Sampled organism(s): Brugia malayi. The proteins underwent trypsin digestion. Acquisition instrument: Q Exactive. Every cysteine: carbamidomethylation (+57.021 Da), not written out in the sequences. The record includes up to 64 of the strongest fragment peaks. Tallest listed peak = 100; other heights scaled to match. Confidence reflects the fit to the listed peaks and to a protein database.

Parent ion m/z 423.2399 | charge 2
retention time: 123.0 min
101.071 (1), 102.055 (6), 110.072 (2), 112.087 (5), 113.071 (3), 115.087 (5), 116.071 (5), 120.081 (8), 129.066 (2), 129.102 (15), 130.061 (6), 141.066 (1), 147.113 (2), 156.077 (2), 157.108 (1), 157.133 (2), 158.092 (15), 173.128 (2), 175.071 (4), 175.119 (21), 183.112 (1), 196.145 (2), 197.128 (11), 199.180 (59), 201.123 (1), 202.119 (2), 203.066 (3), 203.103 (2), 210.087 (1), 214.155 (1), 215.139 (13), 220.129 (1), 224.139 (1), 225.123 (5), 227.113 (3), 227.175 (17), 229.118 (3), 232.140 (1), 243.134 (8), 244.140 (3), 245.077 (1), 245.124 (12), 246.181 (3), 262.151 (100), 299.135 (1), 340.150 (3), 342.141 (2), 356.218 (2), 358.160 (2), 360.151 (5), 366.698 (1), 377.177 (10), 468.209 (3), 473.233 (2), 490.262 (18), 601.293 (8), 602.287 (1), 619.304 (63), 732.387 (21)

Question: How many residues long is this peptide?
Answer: The peptide is 7 residues long.

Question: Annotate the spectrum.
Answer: 175.119 [y1]; 262.151 [y2]; 377.177 [y3]; 490.262 [y4]; 619.304 [y5]; 732.387 [y6]; 366.698 [y6(2+)]; 227.175 [b2]; 356.218 [b3]; 157.108 [y1-18]; 158.092 [y1-17]; 244.140 [y2-18]; 245.124 [y2-17]; 360.151 [y3-17]; 473.233 [y4-17]; 601.293 [y5-18]; 199.180 [a2]; 175.071 [int(DS-28)]; 201.123 [int(LD-28)]; 203.066 [int(DS)]; 215.139 [int(LE-28)]; 225.123 [int(LE-18)]; 229.118 [int(LD)]; 243.134 [int(LE)]; 340.150 [int(ELD-18)]; 358.160 [int(ELD)]; 102.055 [immonium E]; 112.087 [immonium R-17]

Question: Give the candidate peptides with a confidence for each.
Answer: LLELDSR
Match probability: 0.99

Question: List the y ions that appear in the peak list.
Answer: y1, y2, y3, y4, y5 and y6.